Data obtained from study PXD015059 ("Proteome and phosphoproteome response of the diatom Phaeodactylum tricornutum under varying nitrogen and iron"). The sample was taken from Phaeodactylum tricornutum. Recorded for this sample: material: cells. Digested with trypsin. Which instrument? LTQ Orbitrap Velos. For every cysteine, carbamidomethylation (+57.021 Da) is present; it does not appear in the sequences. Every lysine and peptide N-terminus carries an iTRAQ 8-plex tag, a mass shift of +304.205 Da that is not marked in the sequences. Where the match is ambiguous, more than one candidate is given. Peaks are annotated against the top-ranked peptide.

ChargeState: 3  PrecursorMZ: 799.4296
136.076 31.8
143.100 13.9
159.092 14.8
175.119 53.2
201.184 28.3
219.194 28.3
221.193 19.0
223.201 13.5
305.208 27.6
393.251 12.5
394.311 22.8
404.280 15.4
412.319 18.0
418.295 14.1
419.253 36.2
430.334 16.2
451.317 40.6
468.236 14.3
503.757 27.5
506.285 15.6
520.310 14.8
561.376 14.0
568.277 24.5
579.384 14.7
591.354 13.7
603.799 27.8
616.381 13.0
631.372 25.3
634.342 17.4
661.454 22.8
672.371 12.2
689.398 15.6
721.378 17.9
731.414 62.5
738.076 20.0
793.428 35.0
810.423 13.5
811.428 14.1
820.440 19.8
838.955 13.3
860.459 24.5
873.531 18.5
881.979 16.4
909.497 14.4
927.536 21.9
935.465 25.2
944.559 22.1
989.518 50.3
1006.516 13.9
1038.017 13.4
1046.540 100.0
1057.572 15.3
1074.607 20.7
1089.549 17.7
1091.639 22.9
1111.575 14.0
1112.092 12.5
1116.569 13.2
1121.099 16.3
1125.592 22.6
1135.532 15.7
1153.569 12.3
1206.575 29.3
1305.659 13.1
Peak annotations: y14²⁺ 731.414, y1 175.119, y19²⁺ 989.518, b1 419.253, prec-H2O³⁺ 793.428, b9 1206.575, y12²⁺ 631.372, b6 935.465, y10 1091.639, y9 944.559, y9-NH3 927.536, y10-NH3 1074.607, b5 820.440, y8 873.531, b4 721.378, b3 634.342, y17²⁺ 881.979, b8 1135.532, b2 506.285, y6 689.398, b19²⁺ 1111.575, b7 1006.516, b10 1305.659, y6-NH3 672.371
Plausible peptides:
1. NSQSVDAEAVFAAITSGLRR, 99%
Formula: C95[13C]7H170N31[15N]O34
Calculated monoisotopic mass: 2395.2762 Da
Error: -3.9 ppm
Protein: Adenosine deaminase (PHATRDRAFT_3559, B7GDP9)
Protein positions: 112-131
Measured neutral mass: 2395.267 Da
Residues the ladder does not order: A13-I14, T15-R19